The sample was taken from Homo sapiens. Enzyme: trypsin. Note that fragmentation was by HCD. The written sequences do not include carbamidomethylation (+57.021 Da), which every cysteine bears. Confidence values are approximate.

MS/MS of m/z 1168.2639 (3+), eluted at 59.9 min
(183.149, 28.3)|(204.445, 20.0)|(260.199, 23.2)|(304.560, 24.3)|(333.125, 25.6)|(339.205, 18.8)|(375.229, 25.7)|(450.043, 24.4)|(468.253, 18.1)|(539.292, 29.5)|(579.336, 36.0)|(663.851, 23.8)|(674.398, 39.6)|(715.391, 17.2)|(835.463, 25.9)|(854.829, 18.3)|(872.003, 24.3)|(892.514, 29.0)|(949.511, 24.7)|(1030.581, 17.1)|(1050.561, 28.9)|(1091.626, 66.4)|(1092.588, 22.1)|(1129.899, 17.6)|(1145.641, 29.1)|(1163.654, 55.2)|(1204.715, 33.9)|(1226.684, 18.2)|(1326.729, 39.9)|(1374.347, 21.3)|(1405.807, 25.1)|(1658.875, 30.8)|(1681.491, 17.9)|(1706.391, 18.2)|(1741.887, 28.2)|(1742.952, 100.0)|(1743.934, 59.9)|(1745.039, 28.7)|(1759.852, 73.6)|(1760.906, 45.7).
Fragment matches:
ion	m/z
y2	260.20
int. TCA	333.13
int. PLQ	339.21
y3	375.23
int. PLQE	468.25
int. PLQEA	539.29
b5	579.34
b11^2	663.85
y5	674.40
b7	835.46
y7	892.51
y17-18^2	949.51
b9	1050.56
y9	1092.59
b10-18	1145.64
b10	1163.65
b15-18	1741.89
y15	1743.93
b15	1759.85
Possible peptides:
1. HLQTVQQNTIYTCATPLQEALAQ[+0.9840]AFWIDIK - 45%
2. HLQTVQQNTIYTCATPLQEALAQAFWIDIK via the M+1 peak - 10%
Measured neutral mass: 3501.770 Da